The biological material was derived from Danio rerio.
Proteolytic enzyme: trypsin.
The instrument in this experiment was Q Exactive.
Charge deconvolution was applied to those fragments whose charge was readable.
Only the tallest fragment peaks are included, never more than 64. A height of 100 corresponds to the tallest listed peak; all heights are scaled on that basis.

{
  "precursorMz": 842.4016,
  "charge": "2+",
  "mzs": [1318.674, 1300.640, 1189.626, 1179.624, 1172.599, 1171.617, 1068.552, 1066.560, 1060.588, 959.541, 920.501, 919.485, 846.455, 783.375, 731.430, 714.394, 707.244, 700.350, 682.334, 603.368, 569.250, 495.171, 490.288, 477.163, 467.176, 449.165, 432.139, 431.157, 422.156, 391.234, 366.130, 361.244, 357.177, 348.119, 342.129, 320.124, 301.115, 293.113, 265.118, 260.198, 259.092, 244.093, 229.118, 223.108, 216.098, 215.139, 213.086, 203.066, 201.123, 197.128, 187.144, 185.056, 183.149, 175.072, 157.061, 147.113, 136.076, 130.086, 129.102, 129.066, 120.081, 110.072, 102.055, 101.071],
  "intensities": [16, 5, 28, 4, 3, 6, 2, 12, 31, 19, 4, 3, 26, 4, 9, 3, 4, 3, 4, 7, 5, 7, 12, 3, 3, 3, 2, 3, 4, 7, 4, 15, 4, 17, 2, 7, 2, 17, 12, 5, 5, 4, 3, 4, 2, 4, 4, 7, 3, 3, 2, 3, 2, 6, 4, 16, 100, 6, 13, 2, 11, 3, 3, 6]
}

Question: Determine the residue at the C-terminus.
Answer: K, lysine.

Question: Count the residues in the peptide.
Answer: The peptide is 14 residues long.

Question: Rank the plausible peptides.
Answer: N[Deamidated]SYEETLDQLETLK (0.99)

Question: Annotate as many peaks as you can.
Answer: immonium Q 101.07; immonium E 102.06; y1-H2O 129.10; y1-NH3 130.09; immonium Y 136.08; y1 147.11; a2 175.07; b2-H2O 185.06; int. TL-CO 187.14; int. TL-H2O 197.13; int. LD-CO 201.12; b2 203.07; int. TL 215.14; int. DQ-CO 216.10; int. LD 229.12; int. DQ 244.09; int. EE 259.09; y2 260.20; int. YE-CO 265.12; int. YE 293.11; b3-H2O 348.12; int. LDQ 357.18; y3 361.24; b3 366.13; int. YEE 422.16; a4 467.18; b4-H2O 477.16; y4 490.29; b4 495.17; y5 603.37; y6 731.43; y7 846.46; y8 959.54; y9 1060.59; y10-H2O 1171.62; y10-NH3 1172.60; y10 1189.63; y11 1318.67

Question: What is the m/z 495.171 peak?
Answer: m/z 495.171 is due to b4, that is, the first 4 residues (NSYE), charge 1+.

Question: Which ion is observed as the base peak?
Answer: The peak at m/z 136.076 is immonium Y: the immonium ion of tyrosine.

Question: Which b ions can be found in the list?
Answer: b2, b3 and b4.